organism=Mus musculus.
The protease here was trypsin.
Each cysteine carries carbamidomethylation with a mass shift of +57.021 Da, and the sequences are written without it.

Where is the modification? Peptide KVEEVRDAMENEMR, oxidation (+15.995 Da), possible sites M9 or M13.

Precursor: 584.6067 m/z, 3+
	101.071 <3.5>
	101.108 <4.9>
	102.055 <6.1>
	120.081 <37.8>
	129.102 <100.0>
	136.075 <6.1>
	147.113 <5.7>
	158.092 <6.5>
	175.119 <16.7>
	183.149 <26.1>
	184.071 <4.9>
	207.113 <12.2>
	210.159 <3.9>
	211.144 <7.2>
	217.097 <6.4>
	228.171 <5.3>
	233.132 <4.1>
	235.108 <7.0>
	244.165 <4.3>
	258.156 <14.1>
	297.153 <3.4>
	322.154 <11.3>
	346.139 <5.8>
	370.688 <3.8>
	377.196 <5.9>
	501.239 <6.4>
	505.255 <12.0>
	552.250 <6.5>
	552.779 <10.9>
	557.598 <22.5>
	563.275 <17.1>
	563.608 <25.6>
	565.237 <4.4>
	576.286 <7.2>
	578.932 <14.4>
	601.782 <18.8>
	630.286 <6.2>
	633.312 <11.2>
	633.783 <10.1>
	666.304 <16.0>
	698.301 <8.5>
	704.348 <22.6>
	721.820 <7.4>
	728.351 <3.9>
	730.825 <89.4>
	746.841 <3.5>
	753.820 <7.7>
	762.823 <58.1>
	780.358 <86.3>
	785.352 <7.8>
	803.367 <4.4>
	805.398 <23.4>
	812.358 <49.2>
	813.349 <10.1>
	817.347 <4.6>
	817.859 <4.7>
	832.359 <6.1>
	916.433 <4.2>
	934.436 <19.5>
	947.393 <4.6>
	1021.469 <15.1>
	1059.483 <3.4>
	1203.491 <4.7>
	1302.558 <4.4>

Modification site M13, peptide KVEEVRDAMENEM(ox)R. The evidence from y2 at 322.154 and y4 at 565.237 fits M13 and not M9.

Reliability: 0.98
Assigned peaks: 730.825 = y12-CH4SO^2, 780.358 = y13-CH4SO^2, 762.823 = y12^2, 812.358 = y13^2, 563.608 = parent-CH4SO^3+i, 601.782 = y10-CH4SO^2, 563.275 = parent-CH4SO^3, 175.119 = y1, 666.304 = y11-CH4SO^2, 578.932 = parent-NH3^3, 258.156 = y2-CH4SO, 322.154 = y2, 633.783 = y10^2, 698.301 = y11^2, 753.820 = y12-H2O^2, 211.144 = b2-NH3, 158.092 = y1-NH3, 217.097 = y3-H2O^2, 501.239 = y4-CH4SO, 630.286 = y5-CH4SO, 102.055 = imm. E, 832.359 = y7-CH4SO, 228.171 = b2, 101.108 = a1, 947.393 = y8-CH4SO, 565.237 = y4, 210.159 = b2-H2O